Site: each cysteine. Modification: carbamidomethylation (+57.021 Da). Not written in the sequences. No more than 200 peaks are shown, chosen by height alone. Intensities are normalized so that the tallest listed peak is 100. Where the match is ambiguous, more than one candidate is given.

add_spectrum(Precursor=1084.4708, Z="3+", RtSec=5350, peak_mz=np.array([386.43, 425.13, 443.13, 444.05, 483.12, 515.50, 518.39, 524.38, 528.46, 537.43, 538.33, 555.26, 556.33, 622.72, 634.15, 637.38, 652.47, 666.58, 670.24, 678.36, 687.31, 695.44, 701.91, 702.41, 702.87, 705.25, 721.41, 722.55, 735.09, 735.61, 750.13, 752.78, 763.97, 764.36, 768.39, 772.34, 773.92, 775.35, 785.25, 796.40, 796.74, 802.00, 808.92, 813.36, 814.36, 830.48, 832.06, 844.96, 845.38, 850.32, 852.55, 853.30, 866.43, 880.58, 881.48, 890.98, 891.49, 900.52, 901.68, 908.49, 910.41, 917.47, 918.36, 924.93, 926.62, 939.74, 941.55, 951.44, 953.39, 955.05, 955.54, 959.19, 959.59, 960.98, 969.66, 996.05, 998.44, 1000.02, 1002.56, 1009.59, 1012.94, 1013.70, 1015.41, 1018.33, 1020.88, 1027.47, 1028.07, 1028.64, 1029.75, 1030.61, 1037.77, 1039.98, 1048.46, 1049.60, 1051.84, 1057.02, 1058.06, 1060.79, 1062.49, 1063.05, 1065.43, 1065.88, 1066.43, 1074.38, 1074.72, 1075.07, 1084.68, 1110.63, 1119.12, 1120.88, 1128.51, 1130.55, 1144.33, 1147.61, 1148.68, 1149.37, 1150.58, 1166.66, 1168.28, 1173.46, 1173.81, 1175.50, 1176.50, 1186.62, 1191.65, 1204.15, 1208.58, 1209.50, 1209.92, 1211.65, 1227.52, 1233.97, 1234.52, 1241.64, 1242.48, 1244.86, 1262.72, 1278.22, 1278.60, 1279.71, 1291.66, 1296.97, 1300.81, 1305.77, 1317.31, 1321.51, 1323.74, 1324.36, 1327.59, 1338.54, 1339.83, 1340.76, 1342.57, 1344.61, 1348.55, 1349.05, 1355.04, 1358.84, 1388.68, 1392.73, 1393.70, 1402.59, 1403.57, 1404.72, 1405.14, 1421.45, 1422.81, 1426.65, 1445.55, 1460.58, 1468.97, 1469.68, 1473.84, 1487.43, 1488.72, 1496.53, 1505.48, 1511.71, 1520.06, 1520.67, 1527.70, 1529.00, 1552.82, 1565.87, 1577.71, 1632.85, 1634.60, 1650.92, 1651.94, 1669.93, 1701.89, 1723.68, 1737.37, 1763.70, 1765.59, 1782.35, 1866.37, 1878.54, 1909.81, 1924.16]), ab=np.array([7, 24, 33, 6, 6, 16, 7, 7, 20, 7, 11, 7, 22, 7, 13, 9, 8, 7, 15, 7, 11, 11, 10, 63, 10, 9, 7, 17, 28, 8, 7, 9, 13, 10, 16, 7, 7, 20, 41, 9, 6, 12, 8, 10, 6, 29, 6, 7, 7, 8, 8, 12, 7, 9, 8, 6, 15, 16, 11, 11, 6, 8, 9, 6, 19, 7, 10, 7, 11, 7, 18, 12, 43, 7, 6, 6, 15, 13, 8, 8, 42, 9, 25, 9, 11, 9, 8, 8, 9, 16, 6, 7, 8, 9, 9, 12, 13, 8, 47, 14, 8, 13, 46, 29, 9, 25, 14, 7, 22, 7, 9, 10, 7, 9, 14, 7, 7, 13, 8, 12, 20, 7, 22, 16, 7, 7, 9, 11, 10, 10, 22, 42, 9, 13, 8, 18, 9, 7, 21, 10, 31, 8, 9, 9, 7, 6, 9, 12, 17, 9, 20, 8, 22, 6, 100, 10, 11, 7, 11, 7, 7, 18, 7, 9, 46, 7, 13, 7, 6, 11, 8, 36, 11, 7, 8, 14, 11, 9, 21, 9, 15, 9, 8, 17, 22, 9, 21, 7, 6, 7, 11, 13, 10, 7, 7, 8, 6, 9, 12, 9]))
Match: PDTELNDDDLVDYEEDEAVDEKPSEEIK
P(correct): 99%
Mods: none
Molecular formula: C136H207N31O61
Mass error: -4.4 ppm
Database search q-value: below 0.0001
Organism: Prymnesium parvum
Observed mass: 3250.391 Da
Order not shown by the fragments: Y13-E14, D16-A18, V19-D20, E25-K28
Assigned peaks: 518.39 = y4+ | 702.41 = y6+ | 830.48 = y7+ | 959.59 = y8+ | 1173.46 = y10+ | 1488.72 = y13+ | 1909.81 = y16+ | 955.54 = y16++ | 1012.94 = y17++ | 1062.49 = y18++ | 1119.12 = y19++ | 1176.50 = y20++ | 1233.97 = y21++ | 1291.66 = y22++ | 1348.55 = y23++ | 1405.14 = y24++ | 1469.68 = y25++ | 1520.67 = y26++ | 1577.71 = y27++ | 443.13 = b4+ | 556.33 = b5+ | 670.24 = b6+ | 785.25 = b7+ | 1015.41 = b9+ | 1128.51 = b10+ | 1227.52 = b11+ | 1342.57 = b12+ | 1634.60 = b14+ | 1763.70 = b15+ | 1039.98 = b18++ | 1211.65 = b21++ | 1324.36 = b23++ | 941.55 = y8-H2O+ | 425.13 = b4-H2O+ | 1209.50 = b11-H2O+ | 444.05 = b4+ iso1

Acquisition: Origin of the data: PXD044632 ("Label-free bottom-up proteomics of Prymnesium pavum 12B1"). The specimen is from Prymnesium parvum. Recorded for this sample: strain: 12B1; material: lyophilized cell pellet; extract: tryptic peptides (urea/SDS lysate). Proteins were digested with trypsin. Instrument: Orbitrap Fusion; fragmentation: CID. Fragment m/z values are accurate only to about 0.5.